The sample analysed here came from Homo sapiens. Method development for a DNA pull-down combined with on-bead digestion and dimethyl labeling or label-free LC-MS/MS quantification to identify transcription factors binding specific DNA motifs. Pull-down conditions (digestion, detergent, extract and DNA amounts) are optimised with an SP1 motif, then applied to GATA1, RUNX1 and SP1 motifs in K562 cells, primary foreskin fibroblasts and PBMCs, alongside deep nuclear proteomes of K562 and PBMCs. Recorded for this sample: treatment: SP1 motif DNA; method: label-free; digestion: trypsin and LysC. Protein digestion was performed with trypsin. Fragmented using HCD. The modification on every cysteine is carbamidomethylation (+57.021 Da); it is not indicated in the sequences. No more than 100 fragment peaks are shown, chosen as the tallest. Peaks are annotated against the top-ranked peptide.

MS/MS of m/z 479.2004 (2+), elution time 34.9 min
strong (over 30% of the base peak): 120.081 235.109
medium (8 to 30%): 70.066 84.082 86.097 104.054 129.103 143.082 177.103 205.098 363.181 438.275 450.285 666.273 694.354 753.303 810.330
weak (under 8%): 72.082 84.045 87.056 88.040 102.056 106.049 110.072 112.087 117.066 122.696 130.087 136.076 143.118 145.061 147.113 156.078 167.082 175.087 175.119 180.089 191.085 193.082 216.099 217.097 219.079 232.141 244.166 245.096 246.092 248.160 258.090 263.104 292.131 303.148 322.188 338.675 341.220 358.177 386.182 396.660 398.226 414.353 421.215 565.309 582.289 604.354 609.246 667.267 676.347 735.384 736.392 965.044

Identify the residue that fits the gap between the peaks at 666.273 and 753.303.
With a residue mass of 87.032, serine (S) matches the gap of 87.030.

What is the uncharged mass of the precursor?
Take the m/z, subtract 1.00728, multiply what remains by 2, and you get 956.386 Da.

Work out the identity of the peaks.
104.054	Imm-M
112.087	Imm-R-NH3
117.066	internal GS-CO
120.081	Imm-F
145.061	internal GS
175.119	y1
177.103	a2
205.098	b2
232.141	y2
292.131	b3
363.181	y3
396.660	y8-H2O(2+)
609.246	y5
666.273	y6
753.303	y7
810.330	y8

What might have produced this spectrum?
FGSGMN(+0.98)MGR [0.99]

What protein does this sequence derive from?
Heterogeneous nuclear ribonucleoprotein M (HNRNPM, P52272), residues 363 to 371.